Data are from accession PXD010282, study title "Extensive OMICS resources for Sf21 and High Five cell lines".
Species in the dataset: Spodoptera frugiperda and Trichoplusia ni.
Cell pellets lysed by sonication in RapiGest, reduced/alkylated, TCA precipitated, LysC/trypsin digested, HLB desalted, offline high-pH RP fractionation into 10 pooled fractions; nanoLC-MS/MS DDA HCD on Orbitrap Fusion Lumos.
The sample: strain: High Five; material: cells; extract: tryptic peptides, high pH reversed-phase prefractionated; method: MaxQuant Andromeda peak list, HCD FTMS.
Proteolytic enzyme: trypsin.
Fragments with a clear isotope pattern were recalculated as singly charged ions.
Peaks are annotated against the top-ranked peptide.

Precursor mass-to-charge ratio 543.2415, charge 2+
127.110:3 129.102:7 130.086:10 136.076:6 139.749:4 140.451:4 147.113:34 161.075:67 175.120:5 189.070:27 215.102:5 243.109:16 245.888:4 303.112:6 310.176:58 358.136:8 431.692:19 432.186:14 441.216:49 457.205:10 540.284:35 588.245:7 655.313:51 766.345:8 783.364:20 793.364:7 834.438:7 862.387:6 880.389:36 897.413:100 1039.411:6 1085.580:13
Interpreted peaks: 147.113 -> y1 +K, 310.176 -> y2 +Y, 441.216 -> y3 +M, 540.284 -> y4 +V, 655.313 -> y5 +D, 783.364 -> y6 +Q, 897.413 -> y7 +N, 189.070 -> b2 +GM, 303.112 -> b3 +N, 129.102 -> y1-18, 130.086 -> y1-17, 766.345 -> y6-17, 880.389 -> y7-17, 161.075 -> a2, 215.102 -> int DV, 243.109 -> int NQ, 358.136 -> int NQD, 457.205 -> int NQDV, 136.076 -> immonium Y
Possible peptides:
1) GMNQDVMYK (confidence 0.99)
Modified residues: none
Molecular formula: C45H72N12O15S2
Monoisotopic mass: 1084.4682 Da